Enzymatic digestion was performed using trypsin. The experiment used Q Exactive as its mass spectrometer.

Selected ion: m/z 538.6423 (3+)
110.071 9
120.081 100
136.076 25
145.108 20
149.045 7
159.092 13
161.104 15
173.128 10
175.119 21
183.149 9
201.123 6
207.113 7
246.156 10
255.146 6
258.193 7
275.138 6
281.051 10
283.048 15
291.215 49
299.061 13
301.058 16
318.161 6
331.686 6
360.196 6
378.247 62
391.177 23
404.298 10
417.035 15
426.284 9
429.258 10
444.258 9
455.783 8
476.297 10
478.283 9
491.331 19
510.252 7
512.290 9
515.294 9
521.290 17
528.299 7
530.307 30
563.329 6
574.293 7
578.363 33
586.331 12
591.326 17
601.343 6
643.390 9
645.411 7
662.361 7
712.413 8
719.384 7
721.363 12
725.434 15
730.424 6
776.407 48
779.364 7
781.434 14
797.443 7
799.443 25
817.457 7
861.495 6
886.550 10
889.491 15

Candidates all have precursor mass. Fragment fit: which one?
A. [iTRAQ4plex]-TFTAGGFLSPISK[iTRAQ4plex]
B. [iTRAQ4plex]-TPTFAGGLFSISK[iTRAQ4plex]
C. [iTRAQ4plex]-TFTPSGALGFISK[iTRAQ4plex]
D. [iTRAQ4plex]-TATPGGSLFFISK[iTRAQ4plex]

The answer is B. Matched b and y ions: 4 for A, 12 for B, 5 for C and 5 for D.

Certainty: very high, 99%
Peak identities: 120.081 imm F | 145.108 tag ion | 173.128 internal-SI-CO | 201.123 internal-SI | 246.156 b1 | 291.215 y1 | 378.247 y2 | 444.258 b3 | 491.331 y3 | 563.329 a4 | 578.363 y4 | 591.326 b4 | 662.361 b5 | 719.384 b6 | 725.434 y5 | 776.407 b7 | 861.495 a8 | 889.491 b8